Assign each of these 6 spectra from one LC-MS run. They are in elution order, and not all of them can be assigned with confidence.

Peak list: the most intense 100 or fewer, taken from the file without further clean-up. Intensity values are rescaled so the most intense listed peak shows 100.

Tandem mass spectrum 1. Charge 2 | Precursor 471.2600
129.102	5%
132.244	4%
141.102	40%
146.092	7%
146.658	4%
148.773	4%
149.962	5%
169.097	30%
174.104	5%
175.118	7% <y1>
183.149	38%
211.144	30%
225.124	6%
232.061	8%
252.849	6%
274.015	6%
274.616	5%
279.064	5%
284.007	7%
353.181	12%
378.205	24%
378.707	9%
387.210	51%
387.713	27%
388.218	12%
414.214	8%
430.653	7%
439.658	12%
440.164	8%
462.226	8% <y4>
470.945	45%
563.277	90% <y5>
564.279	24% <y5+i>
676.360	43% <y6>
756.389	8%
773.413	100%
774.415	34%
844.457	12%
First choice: HKITETGR (confidence 0.75); or none of these (confidence 0.25)

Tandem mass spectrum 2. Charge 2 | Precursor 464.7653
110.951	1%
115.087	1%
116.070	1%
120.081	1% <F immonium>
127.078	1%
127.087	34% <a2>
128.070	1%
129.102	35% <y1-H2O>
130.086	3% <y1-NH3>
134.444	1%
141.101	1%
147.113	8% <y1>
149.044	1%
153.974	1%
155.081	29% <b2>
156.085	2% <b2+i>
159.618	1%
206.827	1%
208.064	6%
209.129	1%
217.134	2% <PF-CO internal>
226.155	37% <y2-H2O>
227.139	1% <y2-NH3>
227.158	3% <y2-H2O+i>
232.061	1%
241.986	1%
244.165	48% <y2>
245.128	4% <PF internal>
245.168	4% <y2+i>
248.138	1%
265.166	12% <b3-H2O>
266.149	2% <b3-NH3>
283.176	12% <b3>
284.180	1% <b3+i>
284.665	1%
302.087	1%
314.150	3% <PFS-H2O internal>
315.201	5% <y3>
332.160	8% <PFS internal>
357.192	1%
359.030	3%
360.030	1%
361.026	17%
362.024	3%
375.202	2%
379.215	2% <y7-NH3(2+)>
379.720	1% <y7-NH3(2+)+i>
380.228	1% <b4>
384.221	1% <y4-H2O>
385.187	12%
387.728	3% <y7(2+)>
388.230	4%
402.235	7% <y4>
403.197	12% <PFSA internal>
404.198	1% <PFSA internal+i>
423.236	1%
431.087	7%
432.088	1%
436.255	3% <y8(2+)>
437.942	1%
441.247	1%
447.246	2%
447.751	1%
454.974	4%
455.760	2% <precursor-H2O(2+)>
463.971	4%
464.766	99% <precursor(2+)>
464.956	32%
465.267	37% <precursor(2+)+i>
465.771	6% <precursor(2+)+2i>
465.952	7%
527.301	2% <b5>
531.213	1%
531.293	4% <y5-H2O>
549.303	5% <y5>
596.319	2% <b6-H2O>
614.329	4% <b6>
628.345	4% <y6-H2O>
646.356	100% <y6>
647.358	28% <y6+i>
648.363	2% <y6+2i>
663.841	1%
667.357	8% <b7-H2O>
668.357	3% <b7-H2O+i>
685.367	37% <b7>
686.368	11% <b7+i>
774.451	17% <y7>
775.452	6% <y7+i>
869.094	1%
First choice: GPKPFSAPK (confidence 0.99)
Elemental formula: C44H69N11O11
From protein: Adenylyl cyclase-associated protein 1 (CAP1, Q01518)
Location: 296-304

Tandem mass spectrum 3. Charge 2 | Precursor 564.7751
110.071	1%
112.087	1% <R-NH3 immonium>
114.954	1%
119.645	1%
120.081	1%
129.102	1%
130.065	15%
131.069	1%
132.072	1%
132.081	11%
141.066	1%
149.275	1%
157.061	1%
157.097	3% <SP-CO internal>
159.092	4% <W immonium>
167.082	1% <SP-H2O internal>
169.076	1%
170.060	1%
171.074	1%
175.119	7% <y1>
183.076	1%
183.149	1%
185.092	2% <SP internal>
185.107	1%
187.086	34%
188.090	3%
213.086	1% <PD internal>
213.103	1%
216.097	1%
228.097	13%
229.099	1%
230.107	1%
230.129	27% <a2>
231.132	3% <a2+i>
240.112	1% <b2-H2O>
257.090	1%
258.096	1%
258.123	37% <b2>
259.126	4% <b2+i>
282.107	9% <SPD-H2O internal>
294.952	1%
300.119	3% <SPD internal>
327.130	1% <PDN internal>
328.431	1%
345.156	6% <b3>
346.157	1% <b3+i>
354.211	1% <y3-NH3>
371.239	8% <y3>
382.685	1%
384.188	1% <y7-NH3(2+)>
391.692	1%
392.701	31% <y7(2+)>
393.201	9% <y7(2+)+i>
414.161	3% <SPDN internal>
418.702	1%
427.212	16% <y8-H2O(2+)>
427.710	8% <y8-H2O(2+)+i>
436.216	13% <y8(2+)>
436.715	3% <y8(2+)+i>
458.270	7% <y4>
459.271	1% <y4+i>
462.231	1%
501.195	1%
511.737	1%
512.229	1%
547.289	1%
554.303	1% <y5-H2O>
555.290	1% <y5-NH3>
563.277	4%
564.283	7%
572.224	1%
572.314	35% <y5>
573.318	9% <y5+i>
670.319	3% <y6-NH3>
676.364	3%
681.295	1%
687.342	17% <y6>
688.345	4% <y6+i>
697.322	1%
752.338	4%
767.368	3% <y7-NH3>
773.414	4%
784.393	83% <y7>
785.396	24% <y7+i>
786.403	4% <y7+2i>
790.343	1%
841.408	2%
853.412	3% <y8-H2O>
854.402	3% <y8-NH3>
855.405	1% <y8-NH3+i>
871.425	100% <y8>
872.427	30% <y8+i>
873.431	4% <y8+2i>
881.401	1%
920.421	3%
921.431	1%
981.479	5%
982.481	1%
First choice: AWSPDNSPVR (confidence 0.99)
Elemental formula: C49H73N15O16
From protein: Twinfilin-2 (TWF2, Q6IBS0)
Location: 87-96

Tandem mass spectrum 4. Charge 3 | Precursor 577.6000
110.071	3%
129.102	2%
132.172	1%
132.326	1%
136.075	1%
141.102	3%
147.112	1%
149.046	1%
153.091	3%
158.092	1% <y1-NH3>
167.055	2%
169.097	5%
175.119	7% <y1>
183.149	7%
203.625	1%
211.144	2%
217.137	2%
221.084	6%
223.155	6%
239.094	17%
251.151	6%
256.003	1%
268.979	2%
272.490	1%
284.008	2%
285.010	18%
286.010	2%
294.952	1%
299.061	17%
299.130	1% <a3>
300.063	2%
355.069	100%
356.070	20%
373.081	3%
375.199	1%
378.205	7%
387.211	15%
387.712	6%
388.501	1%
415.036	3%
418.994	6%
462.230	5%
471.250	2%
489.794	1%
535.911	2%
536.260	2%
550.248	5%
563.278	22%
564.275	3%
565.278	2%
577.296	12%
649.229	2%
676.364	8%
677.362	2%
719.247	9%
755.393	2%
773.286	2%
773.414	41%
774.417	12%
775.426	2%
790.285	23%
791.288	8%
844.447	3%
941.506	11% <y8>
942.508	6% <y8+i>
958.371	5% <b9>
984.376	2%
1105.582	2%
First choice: [Carbamyl]-PDASESC[Carbamidomethyl]PAPLTTWR (confidence 0.60); or none of these (confidence 0.40)

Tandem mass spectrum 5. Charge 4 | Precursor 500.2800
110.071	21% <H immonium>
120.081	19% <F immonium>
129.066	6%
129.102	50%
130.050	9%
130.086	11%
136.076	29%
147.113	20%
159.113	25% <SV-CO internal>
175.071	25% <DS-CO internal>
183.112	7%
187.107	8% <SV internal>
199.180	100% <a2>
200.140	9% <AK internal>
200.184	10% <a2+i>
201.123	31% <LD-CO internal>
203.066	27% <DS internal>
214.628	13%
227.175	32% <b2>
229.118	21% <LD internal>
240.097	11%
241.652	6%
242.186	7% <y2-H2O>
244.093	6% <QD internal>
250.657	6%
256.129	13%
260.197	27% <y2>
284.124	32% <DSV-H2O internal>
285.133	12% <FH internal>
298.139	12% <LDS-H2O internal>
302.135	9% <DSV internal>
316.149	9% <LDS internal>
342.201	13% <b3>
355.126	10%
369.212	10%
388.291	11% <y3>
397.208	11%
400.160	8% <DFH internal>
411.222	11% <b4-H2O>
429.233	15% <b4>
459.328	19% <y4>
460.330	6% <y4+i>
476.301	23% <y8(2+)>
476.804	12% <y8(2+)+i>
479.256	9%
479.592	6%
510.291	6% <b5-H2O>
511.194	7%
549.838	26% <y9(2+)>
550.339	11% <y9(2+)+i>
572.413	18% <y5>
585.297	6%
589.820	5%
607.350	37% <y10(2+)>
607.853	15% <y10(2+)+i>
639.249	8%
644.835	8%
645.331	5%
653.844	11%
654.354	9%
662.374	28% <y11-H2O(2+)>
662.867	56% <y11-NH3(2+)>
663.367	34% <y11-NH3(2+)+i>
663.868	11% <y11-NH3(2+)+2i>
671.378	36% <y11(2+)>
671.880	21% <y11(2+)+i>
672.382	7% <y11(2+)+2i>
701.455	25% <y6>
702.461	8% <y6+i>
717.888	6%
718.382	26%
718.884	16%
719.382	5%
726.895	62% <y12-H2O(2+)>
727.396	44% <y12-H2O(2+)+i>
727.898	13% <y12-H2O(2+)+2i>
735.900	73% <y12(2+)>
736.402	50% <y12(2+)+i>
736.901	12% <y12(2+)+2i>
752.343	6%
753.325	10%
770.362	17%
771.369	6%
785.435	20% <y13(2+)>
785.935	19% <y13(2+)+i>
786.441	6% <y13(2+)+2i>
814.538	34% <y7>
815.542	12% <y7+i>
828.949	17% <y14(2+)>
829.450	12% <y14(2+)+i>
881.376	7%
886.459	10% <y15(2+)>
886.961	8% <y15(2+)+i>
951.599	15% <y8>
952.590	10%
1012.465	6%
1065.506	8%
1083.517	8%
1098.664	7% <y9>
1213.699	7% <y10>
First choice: LLDSVEQDFHLEIAKKI (confidence 0.99)
Elemental formula: C91H148N22O28
From protein: Twinfilin-2 (TWF2, Q6IBS0)
Location: 279-295

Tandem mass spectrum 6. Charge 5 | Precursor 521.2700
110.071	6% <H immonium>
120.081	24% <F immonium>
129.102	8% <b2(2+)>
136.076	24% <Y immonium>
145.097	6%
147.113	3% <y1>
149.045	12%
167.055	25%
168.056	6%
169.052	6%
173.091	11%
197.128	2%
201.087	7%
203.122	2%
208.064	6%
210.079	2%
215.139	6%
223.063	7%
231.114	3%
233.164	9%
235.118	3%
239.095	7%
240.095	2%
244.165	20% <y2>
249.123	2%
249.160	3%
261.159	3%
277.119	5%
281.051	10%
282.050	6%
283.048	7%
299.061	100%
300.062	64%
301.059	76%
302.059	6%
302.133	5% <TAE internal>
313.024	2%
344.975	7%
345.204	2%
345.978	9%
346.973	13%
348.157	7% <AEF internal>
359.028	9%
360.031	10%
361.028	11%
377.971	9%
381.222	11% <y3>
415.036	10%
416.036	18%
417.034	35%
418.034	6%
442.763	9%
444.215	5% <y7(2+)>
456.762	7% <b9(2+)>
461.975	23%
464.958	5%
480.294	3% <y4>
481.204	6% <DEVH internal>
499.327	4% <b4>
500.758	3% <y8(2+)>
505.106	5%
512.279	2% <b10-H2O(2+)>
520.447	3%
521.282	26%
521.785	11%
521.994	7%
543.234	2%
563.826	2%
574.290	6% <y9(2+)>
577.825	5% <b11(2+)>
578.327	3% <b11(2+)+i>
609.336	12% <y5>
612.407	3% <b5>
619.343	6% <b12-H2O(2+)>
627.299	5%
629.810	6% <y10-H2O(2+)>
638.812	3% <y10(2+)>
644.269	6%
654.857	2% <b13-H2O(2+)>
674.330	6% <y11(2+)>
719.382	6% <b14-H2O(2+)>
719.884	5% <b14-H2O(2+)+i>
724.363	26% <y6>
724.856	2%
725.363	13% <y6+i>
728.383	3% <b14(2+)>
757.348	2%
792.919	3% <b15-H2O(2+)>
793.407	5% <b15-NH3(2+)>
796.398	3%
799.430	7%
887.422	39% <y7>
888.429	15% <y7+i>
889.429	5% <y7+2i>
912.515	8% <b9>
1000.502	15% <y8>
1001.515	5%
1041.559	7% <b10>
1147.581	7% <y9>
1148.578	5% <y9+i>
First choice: KKIEIGDGAELTAEFLYDEVHPK (confidence 0.90)
Elemental formula: C118H184N28O38
From protein: Twinfilin-2 (TWF2, Q6IBS0)
Location: 293-315

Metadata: The biological source of the sample is Homo sapiens. Fragmentation = HCD.